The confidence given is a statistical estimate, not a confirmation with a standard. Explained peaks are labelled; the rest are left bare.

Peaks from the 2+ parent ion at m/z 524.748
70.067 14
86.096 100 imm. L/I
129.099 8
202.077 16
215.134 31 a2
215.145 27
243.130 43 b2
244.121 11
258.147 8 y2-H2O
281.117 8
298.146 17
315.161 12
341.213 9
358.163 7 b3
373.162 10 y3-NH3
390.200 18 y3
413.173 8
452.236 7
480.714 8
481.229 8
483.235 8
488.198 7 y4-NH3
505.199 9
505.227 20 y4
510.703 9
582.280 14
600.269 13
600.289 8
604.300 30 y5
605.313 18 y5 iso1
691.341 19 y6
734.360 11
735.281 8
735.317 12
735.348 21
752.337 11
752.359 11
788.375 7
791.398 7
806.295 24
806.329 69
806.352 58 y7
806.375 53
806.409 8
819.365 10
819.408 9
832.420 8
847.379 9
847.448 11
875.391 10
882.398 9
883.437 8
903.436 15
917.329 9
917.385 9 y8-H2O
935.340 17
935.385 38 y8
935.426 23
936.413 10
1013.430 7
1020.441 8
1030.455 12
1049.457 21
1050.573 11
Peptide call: IEDSVDNEK (confidence 99%)
Modified residues: none
Elemental formula: C42H69N11O20
Calculated monoisotopic mass: 1047.4720 Da
Intensity explained: 39%
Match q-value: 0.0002
Measured neutral mass: 1047.481 Da
Order taken from the database: N7-K9

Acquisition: Sample details: organism: Lactobacillus reuteri; strain: ATCC 23272; material: cell pellet; time: 60 h growth; medium: MRS broth, anaerobic. The proteins underwent trypsin digestion. The data come from TripleTOF 5600.